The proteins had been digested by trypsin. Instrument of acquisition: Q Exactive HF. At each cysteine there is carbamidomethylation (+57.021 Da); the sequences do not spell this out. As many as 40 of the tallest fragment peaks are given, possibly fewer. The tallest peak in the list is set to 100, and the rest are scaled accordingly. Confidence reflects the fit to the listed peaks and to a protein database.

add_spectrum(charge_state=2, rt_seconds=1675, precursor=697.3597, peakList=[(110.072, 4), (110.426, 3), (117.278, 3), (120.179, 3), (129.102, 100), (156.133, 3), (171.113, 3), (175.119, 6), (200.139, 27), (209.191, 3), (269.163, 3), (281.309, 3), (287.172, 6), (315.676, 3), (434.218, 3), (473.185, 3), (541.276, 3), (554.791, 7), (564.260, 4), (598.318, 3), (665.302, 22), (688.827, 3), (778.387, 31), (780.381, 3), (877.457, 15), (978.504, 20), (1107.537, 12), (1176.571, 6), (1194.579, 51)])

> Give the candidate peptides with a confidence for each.
AKSETVLTCATGR
Confidence: 99%

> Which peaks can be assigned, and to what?
y1 175.119, b2 200.139, b3-18 269.163, b3 287.172, y5 564.260, b6-18 598.318, y6 665.302, y7 778.387, y8 877.457, y9 978.504, y10 1107.537, y11-18 1176.571, y11 1194.579

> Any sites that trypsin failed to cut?
Yes: after K2 (1 in all).

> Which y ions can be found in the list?
y1, y5, y6, y7, y8, y9, y10 and y11.